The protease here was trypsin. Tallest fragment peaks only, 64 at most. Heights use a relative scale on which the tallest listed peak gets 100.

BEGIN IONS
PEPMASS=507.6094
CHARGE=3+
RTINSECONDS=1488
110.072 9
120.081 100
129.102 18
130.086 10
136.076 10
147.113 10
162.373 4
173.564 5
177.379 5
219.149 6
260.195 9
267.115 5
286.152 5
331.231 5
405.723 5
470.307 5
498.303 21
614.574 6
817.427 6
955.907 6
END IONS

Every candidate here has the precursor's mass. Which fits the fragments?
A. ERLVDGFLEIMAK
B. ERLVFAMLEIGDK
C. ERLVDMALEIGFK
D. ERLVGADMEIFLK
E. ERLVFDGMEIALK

Answer E: ERLVFDGMEIALK. Count of matched b and y ions: 4 for A, 3 for B, 3 for C, 4 for D and 6 for E.

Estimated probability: 0.99
Explained peaks: 120.081 imm. F | 129.102 y1-H2O | 130.086 y1-NH3 | 147.113 y1 | 260.195 y2 | 286.152 b2 | 331.231 y3 | 470.307 a4 | 498.303 b4 | 817.427 b7